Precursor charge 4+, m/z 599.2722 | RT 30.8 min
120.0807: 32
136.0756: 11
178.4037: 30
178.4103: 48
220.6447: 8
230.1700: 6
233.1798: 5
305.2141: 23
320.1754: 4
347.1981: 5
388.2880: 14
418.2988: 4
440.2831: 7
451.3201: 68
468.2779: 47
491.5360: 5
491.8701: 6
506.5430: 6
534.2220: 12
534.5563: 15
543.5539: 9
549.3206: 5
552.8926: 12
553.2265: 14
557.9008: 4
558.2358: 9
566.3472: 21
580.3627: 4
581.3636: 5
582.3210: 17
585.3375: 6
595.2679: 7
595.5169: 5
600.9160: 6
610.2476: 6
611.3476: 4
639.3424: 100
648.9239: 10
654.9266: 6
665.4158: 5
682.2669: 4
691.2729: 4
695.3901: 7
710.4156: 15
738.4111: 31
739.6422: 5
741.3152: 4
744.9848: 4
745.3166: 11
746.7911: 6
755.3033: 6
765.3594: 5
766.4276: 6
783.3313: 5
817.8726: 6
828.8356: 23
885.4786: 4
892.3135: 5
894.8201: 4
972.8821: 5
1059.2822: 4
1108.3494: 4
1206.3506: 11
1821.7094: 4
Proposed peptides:
* (tmtpro)-YNGVFQEC(cam)C(cam)QAEDK(tmtpro) and a calcium ion in place of two protons (+37.947 Da), position not fixed by the fragments [0.90]
Protein's organism: Bos taurus | Precursor neutral mass: 2393.060 Da
Fragment matches: 451.32 [y1], 566.35 [y2], 695.39 [y3], 766.43 [y4], 691.27 [y8 2+], 755.30 [y9 2+], 828.84 [y10 2+], 468.28 [b1], 582.32 [b2], 639.34 [b3], 738.41 [b4], 885.48 [b5], 549.32 [y2-NH3], 682.27 [y8-H2O 2+], 746.79 [y9-NH3 2+], 440.28 [a1], 611.35 [a3], 710.42 [a4], 120.08 [imm. F], 136.08 [imm. Y], 305.21 [cleaved tag]

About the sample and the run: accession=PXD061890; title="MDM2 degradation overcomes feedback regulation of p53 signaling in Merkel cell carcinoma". Sample from Homo sapiens. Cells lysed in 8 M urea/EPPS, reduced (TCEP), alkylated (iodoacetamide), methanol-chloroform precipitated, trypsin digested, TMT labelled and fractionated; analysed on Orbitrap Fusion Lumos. Enzyme: trypsin. Instrument and fragmentation method: Orbitrap Fusion Lumos, HCD.